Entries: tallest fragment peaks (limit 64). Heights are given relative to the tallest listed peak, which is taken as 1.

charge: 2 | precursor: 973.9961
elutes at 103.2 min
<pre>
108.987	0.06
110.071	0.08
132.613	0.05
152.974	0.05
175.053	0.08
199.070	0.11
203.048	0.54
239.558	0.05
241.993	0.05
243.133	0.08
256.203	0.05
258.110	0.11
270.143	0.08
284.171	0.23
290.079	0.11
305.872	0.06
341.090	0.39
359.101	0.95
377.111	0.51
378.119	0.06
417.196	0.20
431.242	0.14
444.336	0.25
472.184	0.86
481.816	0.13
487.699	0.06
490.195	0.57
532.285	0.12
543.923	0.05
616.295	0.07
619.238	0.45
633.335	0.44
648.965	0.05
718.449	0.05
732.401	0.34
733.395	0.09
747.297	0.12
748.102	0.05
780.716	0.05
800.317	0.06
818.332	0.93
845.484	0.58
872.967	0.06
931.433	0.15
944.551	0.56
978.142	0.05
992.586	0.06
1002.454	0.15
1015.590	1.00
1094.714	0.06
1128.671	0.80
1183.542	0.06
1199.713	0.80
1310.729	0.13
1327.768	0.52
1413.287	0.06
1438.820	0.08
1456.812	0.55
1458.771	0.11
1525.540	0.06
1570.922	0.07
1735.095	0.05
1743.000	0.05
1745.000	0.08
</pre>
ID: [Carbamyl]-C[Carbamidomethyl]SSLEQALAVLVTTFHK (confidence 0.99)
Modifications: carbamylation on the N-terminus and carbamidomethylation on C1 | Matched intensity: 45% | Cleavages seen: 12 of 16 | Observed mass: 1945.978 Da
Fragment ions:
110.071 → immonium H
243.133 → int LE
258.110 → int EQ
284.171 → y2
417.196 → int SSLE
431.242 → y3
532.285 → y4
633.335 → y5
732.401 → y6
845.484 → y7
944.551 → y8
1015.590 → y9
1128.671 → y10
1199.713 → y11
1310.729 → y12-NH3
1327.768 → y12
1456.812 → y13

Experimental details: Origin (species): Homo sapiens. Fragmentation used: HCD.